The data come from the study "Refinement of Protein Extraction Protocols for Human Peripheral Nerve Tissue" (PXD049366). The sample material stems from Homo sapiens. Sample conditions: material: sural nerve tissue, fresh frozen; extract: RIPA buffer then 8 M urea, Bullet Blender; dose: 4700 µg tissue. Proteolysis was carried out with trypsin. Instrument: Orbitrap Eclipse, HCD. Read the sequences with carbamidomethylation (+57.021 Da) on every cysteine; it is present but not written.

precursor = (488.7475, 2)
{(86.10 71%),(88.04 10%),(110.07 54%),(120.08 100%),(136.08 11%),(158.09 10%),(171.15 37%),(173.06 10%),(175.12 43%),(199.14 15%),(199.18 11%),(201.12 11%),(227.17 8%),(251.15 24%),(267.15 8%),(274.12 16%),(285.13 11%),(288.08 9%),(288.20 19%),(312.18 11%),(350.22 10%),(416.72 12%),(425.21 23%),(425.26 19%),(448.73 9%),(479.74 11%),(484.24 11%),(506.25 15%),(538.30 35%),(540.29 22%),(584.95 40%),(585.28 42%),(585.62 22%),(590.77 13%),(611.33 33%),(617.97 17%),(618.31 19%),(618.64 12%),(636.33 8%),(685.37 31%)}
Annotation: y1 = 175.12; y3 = 425.21; y4 = 538.30; y5 = 685.37; y6²⁺ = 416.72; y1-NH3 = 158.09; b3-H2O = 274.12; parent-H2O²⁺ = 479.74; L/I immonium = 86.10; F immonium = 120.08; Y immonium = 136.08
Peptide matches:
* GSFFLYSR [0.99]
Mods: none
Molecular formula: C47H65N11O12
Matched intensity: 41%
From protein: Immunoglobulin heavy constant gamma 4 (IGHG4, P01861)
Protein positions: 282-289
Residues whose order the peaks leave open: G1-S2, Y6-S7